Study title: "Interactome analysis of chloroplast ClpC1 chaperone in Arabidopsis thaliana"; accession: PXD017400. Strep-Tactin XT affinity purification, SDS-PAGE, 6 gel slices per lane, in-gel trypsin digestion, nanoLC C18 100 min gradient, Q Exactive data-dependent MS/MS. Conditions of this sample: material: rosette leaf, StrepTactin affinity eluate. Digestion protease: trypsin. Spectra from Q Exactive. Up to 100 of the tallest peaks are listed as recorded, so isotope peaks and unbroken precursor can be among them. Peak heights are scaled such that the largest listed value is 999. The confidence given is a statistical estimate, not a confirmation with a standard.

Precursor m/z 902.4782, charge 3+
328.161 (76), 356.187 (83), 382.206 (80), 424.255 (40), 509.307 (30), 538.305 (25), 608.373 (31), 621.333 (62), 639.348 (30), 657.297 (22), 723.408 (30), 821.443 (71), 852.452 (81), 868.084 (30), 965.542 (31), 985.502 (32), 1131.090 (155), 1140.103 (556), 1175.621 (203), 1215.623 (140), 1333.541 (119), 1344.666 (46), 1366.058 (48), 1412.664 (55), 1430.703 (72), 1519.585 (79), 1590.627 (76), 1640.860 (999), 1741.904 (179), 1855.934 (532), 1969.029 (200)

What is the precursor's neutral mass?
Applying (m/z − 1.00728) × 3 yields 2704.413 Da.

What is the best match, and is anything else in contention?
ANAVAPNVINTPLSQSYLEDVSFKK
Chance of being right: 0.99

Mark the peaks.
356.187 = b4, 424.255 = int PNVI, 509.307 = y4, 608.373 = y5, 639.348 = int PNVINT, 723.408 = y6, 852.452 = y7, 965.542 = y8, 1131.090 = y20-H2O++, 1140.103 = y20++, 1175.621 = y21++, 1215.623 = y10, 1430.703 = y12, 1640.860 = y14, 1741.904 = y15, 1855.934 = y16, 1969.029 = y17

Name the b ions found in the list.
b4.

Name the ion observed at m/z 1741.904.
m/z 1741.904: y15, the last 15 residues (TPLSQSYLEDVSFKK), charge 1+.

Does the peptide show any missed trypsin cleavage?
Missed after K24; count 1.

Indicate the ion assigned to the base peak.
m/z 1640.860 is due to y14, that is, the last 14 residues (PLSQSYLEDVSFKK), charge 1+.